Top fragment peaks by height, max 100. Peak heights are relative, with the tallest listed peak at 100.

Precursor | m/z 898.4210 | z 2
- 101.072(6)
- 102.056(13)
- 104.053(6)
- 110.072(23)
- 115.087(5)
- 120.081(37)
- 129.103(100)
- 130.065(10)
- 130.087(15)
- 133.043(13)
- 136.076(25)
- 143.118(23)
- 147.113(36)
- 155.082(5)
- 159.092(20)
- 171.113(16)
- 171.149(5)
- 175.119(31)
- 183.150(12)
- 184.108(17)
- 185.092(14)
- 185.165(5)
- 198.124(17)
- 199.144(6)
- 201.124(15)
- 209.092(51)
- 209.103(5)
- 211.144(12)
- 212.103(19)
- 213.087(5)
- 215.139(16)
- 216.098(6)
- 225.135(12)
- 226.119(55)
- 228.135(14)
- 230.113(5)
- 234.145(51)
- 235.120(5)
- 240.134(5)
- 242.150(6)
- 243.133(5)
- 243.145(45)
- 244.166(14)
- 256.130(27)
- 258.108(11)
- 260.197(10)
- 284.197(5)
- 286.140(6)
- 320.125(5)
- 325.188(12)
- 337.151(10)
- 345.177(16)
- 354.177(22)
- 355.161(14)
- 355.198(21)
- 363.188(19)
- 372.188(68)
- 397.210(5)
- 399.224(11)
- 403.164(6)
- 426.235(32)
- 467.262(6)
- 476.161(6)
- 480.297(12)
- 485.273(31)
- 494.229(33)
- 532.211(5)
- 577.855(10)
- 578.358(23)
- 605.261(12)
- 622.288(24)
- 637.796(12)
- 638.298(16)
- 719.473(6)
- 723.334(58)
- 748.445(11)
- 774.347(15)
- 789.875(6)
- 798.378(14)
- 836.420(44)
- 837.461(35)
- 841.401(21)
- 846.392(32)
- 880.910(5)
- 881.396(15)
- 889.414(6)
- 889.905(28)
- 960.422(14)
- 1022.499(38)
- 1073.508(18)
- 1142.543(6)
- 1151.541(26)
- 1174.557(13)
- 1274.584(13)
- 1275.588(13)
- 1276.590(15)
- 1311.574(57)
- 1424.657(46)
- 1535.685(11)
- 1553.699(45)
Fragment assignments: 129.103 is y1-H2O, 372.188 is b3, 723.334 is y6, 1311.574 is y10, 226.119 is b2-NH3, 234.145 is y2, 1424.657 is y11, 243.145 is b2, 1553.699 is y12, 836.420 is y7, 1022.499 is y8, 147.113 is y1, 494.229 is y4, 485.273 is b4, 889.905 is parent-NH3²⁺, 1151.541 is y9, 622.288 is y5, 354.177 is b3-H2O, 841.401 is y13²⁺, 159.092 is imm. W, 363.188 is y3, 212.103 is internal TQ-H2O, 1073.508 is b8, 345.177 is y3-H2O, 215.139 is internal LT, 130.087 is y1-NH3, 774.347 is b6, 960.422 is b7, 355.161 is b3-NH3, 102.056 is imm. E, 133.043 is imm. C(cam), 1174.557 is b9, 605.261 is y5-NH3, 225.135 is b2-H2O, 1535.685 is y12-H2O, 101.072 is imm. Q, 403.164 is internal ELC(+57.02), 889.414 is parent-H2O²⁺, 104.053 is imm. M, 476.161 is internal C(+57.02)EW, 467.262 is b4-H2O, 532.211 is internal ELC(+57.02)E, 230.113 is internal TQ, 243.133 is internal EL
Peptide: NKELC(+57.02)EWLTQMESK
Est. probability: 0.99
Modifications: carbamidomethylation on C5
Chemical formula: C76H122N20O26S2
Error: -0.3 ppm
Share of listed intensity explained: 59%
Protein match: Nesprin-1 (SYNE1, Q8NF91)
Location: 7789-7802

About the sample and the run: Organism: Homo sapiens. Sample details: material: kidney tissue; method: LC-MS/MS, Q Exactive HF. Proteolysis was carried out with trypsin. Note that fragmentation was by HCD.